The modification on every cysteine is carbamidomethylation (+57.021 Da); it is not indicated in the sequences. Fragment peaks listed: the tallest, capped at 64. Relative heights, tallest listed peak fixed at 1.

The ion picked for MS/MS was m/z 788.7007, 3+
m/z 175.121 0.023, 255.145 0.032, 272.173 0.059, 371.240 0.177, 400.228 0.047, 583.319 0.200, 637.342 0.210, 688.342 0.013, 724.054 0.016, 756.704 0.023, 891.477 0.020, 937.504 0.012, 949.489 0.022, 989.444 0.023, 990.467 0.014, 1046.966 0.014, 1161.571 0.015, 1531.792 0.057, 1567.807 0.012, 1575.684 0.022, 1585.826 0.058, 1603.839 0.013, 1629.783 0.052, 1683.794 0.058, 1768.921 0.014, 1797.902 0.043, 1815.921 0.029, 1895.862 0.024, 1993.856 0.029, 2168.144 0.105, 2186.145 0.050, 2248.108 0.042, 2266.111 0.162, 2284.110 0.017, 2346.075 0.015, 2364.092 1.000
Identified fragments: y1 (175.12), y2-17 (255.15), y2 (272.17), y3 (371.24), b4 (400.23), y5 (583.32), b7-98 (637.34), y8-98 (891.48), y8 (989.44), b20^2 (1046.97), y15-98 (1531.79), y15 (1629.78), b17-98 (1683.79), b19-98 (1895.86), b19 (1993.86), precursor (2364.09)
Sequence: VGSRPGT(ph)PGGVSSRPQT(ph)PDVPR, probability 80%; else VGS(ph)RPGTPGGVSSRPQT(ph)PDVPR, probability 5%
Same sequence; the site is what is uncertain.
Precursor neutral mass: 2363.080 Da

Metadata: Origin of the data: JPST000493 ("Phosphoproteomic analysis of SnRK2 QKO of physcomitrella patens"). Sample details: organism: Physcomitrella patens. The peptides result from digestion with trypsin. The spectra were recorded on TripleTOF 5600.